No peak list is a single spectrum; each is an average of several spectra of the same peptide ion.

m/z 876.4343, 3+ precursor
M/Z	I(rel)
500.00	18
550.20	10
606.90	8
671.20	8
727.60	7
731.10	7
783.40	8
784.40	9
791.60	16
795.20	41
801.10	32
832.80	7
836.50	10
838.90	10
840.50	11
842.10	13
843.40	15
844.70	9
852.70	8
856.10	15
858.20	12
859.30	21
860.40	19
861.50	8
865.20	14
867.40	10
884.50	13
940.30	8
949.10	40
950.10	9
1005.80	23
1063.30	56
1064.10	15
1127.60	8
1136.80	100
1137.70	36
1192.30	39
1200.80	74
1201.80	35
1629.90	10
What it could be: {"NIQFDLEGEQLQITGPHGTLNM[Oxidation]R": "confident"}
Source protein: Large ribosomal subunit protein uL6m (mrpl16, Q09865)
Location: 44-66
Protein's organism: Schizosaccharomyces pombe
Order not fixed by the main ion series: N1-I2, G15-R23
Peaks accounted for:
500.00	y(9)(2+)
550.20	y(10)(2+)
606.90	y(11)(2+)
671.20	y(12)(2+)
727.60	y(13)(2+)
731.10	b(6)
791.60	y(14)(2+)
801.10	y(21)(3+)
843.40	b(7)-NH3
856.10	y(15)(2+)
884.50	y(16)(2+)
949.10	y(17)(2+)
1005.80	y(18)(2+)
1063.30	y(19)(2+)
1127.60	y(20)-H2O(2+)
1136.80	y(20)(2+)
1200.80	y(21)(2+)
1629.90	b(14)

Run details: Origin (species): Schizosaccharomyces pombe. Which fragmentation method? CID. Fragment m/z values are accurate only to about 0.5.